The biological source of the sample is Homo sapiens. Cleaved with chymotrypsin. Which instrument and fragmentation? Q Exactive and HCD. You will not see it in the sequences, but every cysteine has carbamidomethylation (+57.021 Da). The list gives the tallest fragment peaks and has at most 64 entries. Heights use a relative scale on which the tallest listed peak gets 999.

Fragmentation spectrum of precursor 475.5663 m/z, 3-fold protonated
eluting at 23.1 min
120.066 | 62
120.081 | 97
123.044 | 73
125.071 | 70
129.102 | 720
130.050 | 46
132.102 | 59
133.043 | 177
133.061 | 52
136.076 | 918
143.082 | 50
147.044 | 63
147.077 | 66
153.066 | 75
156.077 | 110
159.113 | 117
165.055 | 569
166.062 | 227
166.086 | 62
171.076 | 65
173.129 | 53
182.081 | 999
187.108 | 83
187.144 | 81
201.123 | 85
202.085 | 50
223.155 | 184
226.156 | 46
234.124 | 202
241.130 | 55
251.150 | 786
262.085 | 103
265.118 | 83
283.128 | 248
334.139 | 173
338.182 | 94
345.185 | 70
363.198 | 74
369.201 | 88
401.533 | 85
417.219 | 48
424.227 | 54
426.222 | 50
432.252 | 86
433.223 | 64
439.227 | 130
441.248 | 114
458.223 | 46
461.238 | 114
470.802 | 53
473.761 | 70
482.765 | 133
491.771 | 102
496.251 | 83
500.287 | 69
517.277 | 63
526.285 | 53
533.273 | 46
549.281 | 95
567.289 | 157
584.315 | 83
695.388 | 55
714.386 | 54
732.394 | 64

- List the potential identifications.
  LHSGTAKSVTCTY
Chance of being right: 0.99
Other candidates: none

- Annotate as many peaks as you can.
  {"182.081": "y1", "283.128": "y2", "251.150": "b2", "338.182": "b3", "496.251": "b5", "567.289": "b6", "695.388": "b7", "441.248": "b9²⁺", "491.771": "b10²⁺", "265.118": "y2-H2O", "549.281": "b6-H2O", "482.765": "b10-H2O²⁺", "223.155": "a2", "159.113": "SV-CO internal", "173.129": "VT-CO internal", "187.108": "SV internal", "201.123": "VT internal", "262.085": "TC internal", "133.043": "imm(C(cam))", "136.076": "imm(Y)"}

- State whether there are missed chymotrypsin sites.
  Missed after L1; count 1.